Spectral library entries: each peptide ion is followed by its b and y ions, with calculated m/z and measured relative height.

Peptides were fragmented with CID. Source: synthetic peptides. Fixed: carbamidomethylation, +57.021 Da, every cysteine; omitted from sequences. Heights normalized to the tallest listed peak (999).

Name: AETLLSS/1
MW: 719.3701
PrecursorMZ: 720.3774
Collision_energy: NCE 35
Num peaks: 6
302.135 50 b3
415.219 190 b4
419.250 30 y4
520.298 80 y5
528.303 999 b5
615.335 739 b6

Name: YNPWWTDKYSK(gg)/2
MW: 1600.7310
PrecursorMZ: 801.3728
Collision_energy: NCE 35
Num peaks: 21
261.156 20 y1
278.114 80 b2
348.188 80 y2
375.166 10 b3
511.251 50 y3
561.246 40 b4
614.293 40 y8++
639.346 80 y4
662.820 999 y9++
719.841 100 y10++
747.325 70 b5
754.373 100 y5
848.373 30 b6
855.421 300 y6
963.400 30 b7
1041.500 230 y7
1091.495 20 b8
1227.579 20 y8
1254.558 130 b9
1324.632 200 y9
1341.590 120 b10

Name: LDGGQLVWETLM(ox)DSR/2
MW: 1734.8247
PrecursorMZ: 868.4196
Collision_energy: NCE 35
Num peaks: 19
262.151 20 y2
377.178 30 y3
471.220 50 b5
524.213 90 y4
584.304 50 b6
637.297 90 y5
683.372 170 b7
725.853 10 y12++
738.345 200 y6
754.364 50 y13++
998.494 60 b9
1053.467 999 y8
1099.542 30 b10
1152.535 300 y9
1212.626 30 b11
1265.620 110 y10
1359.661 30 b12
1474.688 30 b13
1561.720 10 b14

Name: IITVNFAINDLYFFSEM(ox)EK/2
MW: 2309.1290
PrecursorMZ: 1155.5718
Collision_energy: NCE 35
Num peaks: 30
423.191 80 y3
427.292 30 b4
541.334 50 b5
552.233 50 y4
639.265 509 y5
662.792 10 y10++
688.403 70 b6
759.440 80 b7
786.334 410 y6
811.874 20 y13++
872.524 90 b8
933.402 999 y7
942.430 30 y15++
986.567 110 b9
991.964 50 y16++
1096.466 509 y8
1099.030 100 y18++
1101.594 130 b10
1209.550 130 y9
1214.678 120 b11
1324.577 180 y10
1377.741 100 b12
1438.620 649 y11
1524.810 80 b13
1551.704 200 y12
1622.741 200 y13
1671.878 50 b14
1758.910 10 b15
1769.809 60 y14
1883.852 60 y15

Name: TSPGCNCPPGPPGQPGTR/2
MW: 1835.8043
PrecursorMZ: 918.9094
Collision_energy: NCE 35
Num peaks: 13
430.241 100 y4
712.374 10 y7
777.265 40 b7
809.426 60 y8
824.870 999 y16++
866.448 10 y9
868.386 10 y17++
963.501 30 y10
1028.392 20 b10
1060.553 190 y11
1220.584 30 y12
1334.627 10 y13
1407.578 60 b14

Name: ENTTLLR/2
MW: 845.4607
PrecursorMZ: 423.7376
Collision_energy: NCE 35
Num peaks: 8
175.119 422 y1
244.093 42 b2
288.203 999 y2
302.195 56 y5++
345.140 28 b3
401.287 619 y3
502.335 295 y4
603.382 169 y5